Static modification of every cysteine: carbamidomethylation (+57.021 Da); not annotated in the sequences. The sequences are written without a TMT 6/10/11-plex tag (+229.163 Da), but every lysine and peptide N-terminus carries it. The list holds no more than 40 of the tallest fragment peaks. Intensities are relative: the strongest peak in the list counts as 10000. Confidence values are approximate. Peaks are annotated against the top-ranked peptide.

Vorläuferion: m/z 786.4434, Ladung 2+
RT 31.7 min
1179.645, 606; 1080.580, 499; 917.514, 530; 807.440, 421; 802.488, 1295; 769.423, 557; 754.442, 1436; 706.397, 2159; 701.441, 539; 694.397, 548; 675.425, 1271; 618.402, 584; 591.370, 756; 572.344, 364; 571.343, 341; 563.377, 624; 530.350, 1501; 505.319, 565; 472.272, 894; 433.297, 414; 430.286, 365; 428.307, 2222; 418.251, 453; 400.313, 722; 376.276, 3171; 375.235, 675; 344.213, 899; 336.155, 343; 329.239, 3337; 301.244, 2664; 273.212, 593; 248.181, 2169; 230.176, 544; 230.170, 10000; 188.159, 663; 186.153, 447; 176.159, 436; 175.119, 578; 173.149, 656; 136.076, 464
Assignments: imm(Y) 136.076, cleaved tag 230.170, a1 301.244, b1 329.239, y1 376.276, a2 400.313, b2 428.307, y2 505.319, a3 563.377, b3 591.370, y3 618.402, y4-CH4SO 701.441, b4 706.397, parent-CH4SO^2+ 754.442, y5-CH4SO 802.488, b5 807.440, y6-CH4SO 917.514, y7-CH4SO 1080.580, y8-CH4SO 1179.645
Peptide candidates:
- VVYDTM[+15.9949]IEK - firm
Precursor error: +2.6 ppm | Share of listed intensity explained: 69% | Backbone bonds with an ion: 8 of 8 | Organism: Rattus norvegicus | Measured neutral mass: 1570.872 Da

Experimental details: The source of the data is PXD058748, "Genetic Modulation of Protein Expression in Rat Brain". Species of origin: Rattus norvegicus. The sample: material: whole brain. Protease for the digest: trypsin. Setup: Orbitrap Fusion, HCD.